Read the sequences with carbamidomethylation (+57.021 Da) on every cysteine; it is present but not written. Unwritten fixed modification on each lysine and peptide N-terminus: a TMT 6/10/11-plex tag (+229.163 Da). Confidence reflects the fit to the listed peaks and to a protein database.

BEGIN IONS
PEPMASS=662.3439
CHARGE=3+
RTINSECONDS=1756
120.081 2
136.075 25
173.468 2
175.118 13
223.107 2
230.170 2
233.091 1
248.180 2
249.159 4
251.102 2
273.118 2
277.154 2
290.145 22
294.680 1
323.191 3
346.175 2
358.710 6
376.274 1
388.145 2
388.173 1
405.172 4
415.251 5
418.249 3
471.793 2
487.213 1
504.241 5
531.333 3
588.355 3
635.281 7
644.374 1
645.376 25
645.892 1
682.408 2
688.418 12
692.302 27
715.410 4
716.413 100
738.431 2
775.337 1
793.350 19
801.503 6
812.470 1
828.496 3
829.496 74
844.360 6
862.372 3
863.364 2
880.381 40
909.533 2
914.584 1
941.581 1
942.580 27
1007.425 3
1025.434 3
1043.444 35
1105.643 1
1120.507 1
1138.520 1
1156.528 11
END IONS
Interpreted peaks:
y1 175.118
y2 290.145
y3 405.172
y4 504.241
y5 635.281
y6 692.302
y7 793.350
y8 880.381
y9 1043.444
y10 1156.528
b2 418.249
b3 531.333
b4 588.355
b5 645.376
b6 716.413
b7 829.496
b8 942.580
b9 1105.643
y2-NH3 273.118
y3-NH3 388.145
y4-NH3 487.213
y7-H2O 775.337
y7-H2O++ 388.173
y8-H2O 862.372
y9-H2O 1025.434
y10-H2O 1138.520
a6 688.418
a7 801.503
a8 914.584
int(YS-CO) 223.107
int(YS-H2O) 233.091
int(LY-CO) 249.159
int(YS) 251.102
int(LY) 277.154
immonium Y 136.075
cleaved tag 230.170
Peptide candidates: {"STLGGAILYSTGMVDDR": "confident"}
Mods: only the fixed ones
Monoisotopic mass: 1984.0138 Da
Explained intensity: 90%
Backbone bonds with an ion: 15 of 16
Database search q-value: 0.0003
Source protein: Elongation factor 1-alpha (CTHT_0042620, G0SAK6)
Species: Chaetomium thermophilum
Neutral mass: 1984.010 Da
Stretches of unproven order: S1-T2

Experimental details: Organism(s): Thermochaetoides thermophila. The sample: strain: CGMCC 3.17990; material: mycelium; medium: CCM medium; time: 3 days growth; temperature: 30, 50 and 55 °C mixed in one TMT set; fraction: 8. Proteolysis: trypsin. Acquisition details: instrument Q Exactive Plus, fragmentation HCD.